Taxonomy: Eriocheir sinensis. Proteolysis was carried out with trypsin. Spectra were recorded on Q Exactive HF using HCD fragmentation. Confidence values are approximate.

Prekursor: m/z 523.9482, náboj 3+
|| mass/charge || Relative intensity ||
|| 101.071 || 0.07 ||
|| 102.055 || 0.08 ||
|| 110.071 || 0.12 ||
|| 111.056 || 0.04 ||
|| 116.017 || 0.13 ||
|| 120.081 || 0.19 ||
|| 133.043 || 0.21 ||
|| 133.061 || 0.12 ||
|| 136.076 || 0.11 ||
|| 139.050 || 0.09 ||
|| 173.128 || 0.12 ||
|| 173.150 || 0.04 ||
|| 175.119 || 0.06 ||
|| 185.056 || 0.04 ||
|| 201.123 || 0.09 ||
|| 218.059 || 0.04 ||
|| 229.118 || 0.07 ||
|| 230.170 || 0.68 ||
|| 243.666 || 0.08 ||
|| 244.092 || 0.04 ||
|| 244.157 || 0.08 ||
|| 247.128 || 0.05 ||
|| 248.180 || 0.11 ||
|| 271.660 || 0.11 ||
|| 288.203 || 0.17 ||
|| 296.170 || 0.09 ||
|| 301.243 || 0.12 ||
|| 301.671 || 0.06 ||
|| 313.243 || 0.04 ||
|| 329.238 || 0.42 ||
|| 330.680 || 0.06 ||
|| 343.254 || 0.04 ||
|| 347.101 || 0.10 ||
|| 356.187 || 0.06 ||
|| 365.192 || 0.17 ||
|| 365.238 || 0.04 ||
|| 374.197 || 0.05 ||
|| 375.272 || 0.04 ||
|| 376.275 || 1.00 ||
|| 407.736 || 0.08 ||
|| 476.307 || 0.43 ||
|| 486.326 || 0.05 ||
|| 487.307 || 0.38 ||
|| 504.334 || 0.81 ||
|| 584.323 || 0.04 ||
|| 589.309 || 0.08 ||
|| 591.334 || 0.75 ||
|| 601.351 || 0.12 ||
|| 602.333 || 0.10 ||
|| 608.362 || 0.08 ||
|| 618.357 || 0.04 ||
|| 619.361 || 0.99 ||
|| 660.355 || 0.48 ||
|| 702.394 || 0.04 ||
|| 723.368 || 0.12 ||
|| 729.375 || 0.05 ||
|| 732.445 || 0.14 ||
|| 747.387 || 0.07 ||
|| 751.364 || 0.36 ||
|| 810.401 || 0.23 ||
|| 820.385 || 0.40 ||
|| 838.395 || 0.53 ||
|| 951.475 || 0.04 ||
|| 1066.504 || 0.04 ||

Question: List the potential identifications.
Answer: [TMT6plex]-VFDC[Carbamidomethyl]SLDQK[TMT6plex]
Probability correct: 0.99

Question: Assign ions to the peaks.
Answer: 101.071 -> Q immonium, 120.081 -> F immonium, 133.043 -> C(cam) immonium, 173.128 -> internal SL-CO, 201.123 -> internal SL, 229.118 -> internal LD, 230.170 -> cleaved tag, 244.092 -> internal DQ, 244.157 -> y2-NH3++, 301.243 -> a1+, 301.671 -> y3-NH3++, 329.238 -> b1+, 376.275 -> y1+, 476.307 -> b2+, 486.326 -> y2-H2O+, 487.307 -> y2-NH3+, 504.334 -> y2+, 591.334 -> b3+, 601.351 -> y3-H2O+, 602.333 -> y3-NH3+, 619.361 -> y3+, 723.368 -> a4+, 732.445 -> y4+, 751.364 -> b4+, 810.401 -> a5+, 820.385 -> b5-H2O+, 838.395 -> b5+, 951.475 -> b6+, 1066.504 -> b7+

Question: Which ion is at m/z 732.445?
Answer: m/z 732.445 corresponds to y4+, i.e. the last 4 residues (LDQK), charge 1+.

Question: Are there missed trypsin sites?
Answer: It has none.

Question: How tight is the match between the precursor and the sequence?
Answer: Using the theoretical m/z of 523.9498, one obtains an error of -3.0 ppm.

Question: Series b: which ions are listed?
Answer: b1, b2, b3, b4, b5, b6 and b7.